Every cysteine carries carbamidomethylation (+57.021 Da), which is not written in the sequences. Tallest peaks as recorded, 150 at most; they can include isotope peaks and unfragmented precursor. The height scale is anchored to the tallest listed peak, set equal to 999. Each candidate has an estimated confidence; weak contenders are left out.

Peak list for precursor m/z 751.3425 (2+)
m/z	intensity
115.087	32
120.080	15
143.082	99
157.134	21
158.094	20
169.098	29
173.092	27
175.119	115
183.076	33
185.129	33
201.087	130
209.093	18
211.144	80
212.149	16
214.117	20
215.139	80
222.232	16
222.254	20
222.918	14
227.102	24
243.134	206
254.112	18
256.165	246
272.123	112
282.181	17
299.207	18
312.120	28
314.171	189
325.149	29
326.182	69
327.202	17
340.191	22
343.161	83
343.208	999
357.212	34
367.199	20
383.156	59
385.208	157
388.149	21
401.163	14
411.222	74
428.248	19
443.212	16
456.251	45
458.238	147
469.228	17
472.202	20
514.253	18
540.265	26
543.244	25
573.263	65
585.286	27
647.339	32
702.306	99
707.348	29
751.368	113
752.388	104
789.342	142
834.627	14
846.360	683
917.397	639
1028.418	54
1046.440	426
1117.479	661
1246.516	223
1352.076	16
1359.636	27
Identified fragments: y1 +R = 175.119 | y3 +PA = 343.208 | y4 +D = 458.238 | y5 +D = 573.263 | y6 +E = 702.306 | y7 +S = 789.342 | y8 +G = 846.360 | y9 +A = 917.397 | y10 +E = 1046.440 | y11 +A = 1117.479 | y12 +E = 1246.516 | b2 +AA = 143.082 | b3 +L = 256.165 | b4 +E = 385.208 | b5 +A = 456.251 | b6 +E = 585.286 | y1-NH3 = 158.094 | y3-NH3 = 326.182 | y10-H2O = 1028.418 | b4-H2O = 367.199 | a2 = 115.087 | a4 = 357.212 | a5 = 428.248 | internal AL-CO = 157.134 | internal PA = 169.098 | internal EA-CO = 173.092 | internal EA-H2O = 183.076 | internal AL = 185.129 | internal EA = 201.087 | internal LE-CO = 215.139 | internal LE = 243.134 | internal AEA-H2O = 254.112 | internal AEA = 272.123 | internal ALE = 314.171 | internal LEAE = 443.212
Best hit: AALEAEAGSEDDPAR
Conf.: almost certain
Molecular formula: C60H96N18O27 | Error: +0.8 ppm | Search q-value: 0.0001 | Neutral mass: 1500.670 Da | Order not fixed by the main ion series: P13-A14

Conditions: The sample derives from Verticillium dahliae JR2. Recorded for this sample: strain: JR2; material: mycelium; medium: potato dextrose medium; time: 72 h growth; extract: GFP-Trap affinity pull-down. The proteins underwent trypsin digestion. The instrument was Q Exactive HF. Note that fragments of known charge are reported as if singly charged.